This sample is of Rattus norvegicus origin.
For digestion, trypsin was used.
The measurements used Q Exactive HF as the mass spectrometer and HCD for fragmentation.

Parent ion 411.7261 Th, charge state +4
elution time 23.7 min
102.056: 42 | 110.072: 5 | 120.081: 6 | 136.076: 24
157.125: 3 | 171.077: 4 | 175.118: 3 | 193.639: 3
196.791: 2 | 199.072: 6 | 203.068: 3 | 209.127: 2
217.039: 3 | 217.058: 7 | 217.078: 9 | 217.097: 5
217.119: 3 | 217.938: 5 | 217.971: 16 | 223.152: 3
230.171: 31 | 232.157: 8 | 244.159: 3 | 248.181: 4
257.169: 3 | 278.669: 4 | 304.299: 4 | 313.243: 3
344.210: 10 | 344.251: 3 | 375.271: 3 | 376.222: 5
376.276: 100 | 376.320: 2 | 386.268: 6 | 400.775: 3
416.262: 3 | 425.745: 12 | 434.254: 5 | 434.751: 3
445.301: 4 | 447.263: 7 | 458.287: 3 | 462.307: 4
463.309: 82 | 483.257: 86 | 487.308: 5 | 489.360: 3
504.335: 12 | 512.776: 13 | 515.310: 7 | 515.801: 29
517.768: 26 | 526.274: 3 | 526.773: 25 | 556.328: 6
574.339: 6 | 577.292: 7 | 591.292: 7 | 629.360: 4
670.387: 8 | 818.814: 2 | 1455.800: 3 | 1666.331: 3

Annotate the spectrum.
y1 +K(tmt) = 376.276, y2 +S = 463.309, y2^2+ = 232.157, b1 +(tmt)-R = 386.268, b1^2+ = 193.639, b4^2+ +FPG = 344.210, b5^2+ +Y = 425.745, b6^2+ +D = 483.257, b7^2+ +S = 526.773, b8^2+ +E = 591.292, y2-H2O = 445.301, y2-H2O^2+ = 223.152, y3-H2O = 574.339, b4-NH3 = 670.387, b7-H2O^2+ = 517.768, internal DS = 203.068, immonium E = 102.056, immonium F = 120.081, immonium Y = 136.076, whole tag = 230.171

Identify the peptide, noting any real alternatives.
  (tmt)-RFPGYDSESK(tmt) (confidence 99%)

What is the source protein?
Large ribosomal subunit protein uL18 (Rpl5, P09895), residues 179 to 188.

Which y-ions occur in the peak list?
y1 and y2.

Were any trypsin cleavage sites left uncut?
Yes, 1; the enzyme did not cut after R1.

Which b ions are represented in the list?
b1, b4, b5, b6, b7 and b8.